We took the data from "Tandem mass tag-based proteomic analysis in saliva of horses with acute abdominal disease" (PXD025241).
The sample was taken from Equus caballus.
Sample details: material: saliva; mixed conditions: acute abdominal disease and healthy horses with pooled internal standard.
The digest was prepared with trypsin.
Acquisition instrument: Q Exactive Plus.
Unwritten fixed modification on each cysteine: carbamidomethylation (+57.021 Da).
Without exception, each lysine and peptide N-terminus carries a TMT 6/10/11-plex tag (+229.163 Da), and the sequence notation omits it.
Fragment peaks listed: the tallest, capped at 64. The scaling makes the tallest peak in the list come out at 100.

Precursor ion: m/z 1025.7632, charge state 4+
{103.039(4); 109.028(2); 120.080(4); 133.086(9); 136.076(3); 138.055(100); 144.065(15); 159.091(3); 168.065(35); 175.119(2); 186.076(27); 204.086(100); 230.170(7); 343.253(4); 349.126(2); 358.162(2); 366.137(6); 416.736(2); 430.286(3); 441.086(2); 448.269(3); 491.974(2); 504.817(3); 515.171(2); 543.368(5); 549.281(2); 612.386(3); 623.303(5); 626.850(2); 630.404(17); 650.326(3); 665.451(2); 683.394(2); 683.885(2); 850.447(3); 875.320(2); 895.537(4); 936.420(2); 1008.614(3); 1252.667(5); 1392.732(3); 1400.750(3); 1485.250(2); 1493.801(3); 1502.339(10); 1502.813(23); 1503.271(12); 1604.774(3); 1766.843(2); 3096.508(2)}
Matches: none found